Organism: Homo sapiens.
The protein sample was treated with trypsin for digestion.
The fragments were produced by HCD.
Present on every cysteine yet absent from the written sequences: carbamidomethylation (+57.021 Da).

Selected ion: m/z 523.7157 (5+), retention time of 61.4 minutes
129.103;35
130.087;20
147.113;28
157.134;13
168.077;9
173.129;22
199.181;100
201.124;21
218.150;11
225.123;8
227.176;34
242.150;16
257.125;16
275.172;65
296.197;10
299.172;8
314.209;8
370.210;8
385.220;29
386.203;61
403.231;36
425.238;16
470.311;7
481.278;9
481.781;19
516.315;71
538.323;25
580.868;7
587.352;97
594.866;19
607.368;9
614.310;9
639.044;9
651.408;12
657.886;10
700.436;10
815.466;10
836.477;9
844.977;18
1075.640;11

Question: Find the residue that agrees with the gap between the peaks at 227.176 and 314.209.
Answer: Taking the difference yields 87.033, in agreement with serine (S), residue mass 87.032.

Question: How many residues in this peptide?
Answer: Peptide length = 23 residues.

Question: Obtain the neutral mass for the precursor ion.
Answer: 2613.542 Da, where the mass equals 5 times (m/z − 1.00728).

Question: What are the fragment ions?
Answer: 129.103 is y1-H2O, 130.087 is y1-NH3, 147.113 is y1, 199.181 is a2, 201.124 is y2-NH3, 218.150 is y2, 227.176 is b2, 242.150 is LQ internal, 257.125 is QGA internal, 275.172 is y3, 296.197 is b3-H2O, 299.172 is LQG internal, 314.209 is b3, 370.210 is ALQG internal, 385.220 is y4-H2O, 386.203 is y4-NH3, 403.231 is y4, 470.311 is SILR internal, 516.315 is y5, 538.323 is b9 2+, 587.352 is y6, 594.866 is b10 2+, 639.044 is b16 3+, 651.408 is b11 2+, 700.436 is y7, 815.466 is y8, 1075.640 is b9

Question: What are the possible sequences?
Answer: ILSILRHQNLLKELQDLALQGAK [0.99]

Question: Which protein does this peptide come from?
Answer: Chromogranin-A (CHGA, P10645), residues 66 to 88.